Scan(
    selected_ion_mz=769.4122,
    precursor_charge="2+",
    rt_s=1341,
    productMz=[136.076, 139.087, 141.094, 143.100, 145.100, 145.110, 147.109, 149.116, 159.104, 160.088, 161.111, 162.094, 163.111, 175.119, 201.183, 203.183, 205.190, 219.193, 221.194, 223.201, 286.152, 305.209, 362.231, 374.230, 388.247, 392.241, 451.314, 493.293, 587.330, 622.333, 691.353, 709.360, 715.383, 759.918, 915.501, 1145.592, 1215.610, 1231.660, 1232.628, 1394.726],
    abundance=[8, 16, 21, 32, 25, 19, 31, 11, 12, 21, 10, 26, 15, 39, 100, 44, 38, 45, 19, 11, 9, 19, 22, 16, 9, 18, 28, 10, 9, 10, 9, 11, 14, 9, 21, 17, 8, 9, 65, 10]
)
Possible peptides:
1. [+304.2054]-STESLQANVQR at M+1: 0.90
Mods: an iTRAQ 8-plex tag on the N-terminus | Bonds covered: 7 of 10 | Measured neutral mass: 1536.810 Da (M+1 peak) | Order not shown by the fragments: A7-Q10
Peak identities: y1 175.119 | y2-NH3 286.152 | b1 392.241 | b2 493.293 | y5 587.330 | b3 622.333 | b4-H2O 691.353 | b4 709.360 | y6 715.383 | parent-H2O 2+ 759.918 | y8 915.501 | y10 1145.592

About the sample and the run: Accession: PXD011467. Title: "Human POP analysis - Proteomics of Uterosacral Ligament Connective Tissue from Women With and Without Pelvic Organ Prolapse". The sample comes from Homo sapiens. Recorded for this sample: material: uterosacral ligament connective tissue. The protein sample was treated with trypsin for digestion. Which instrument? Q Exactive.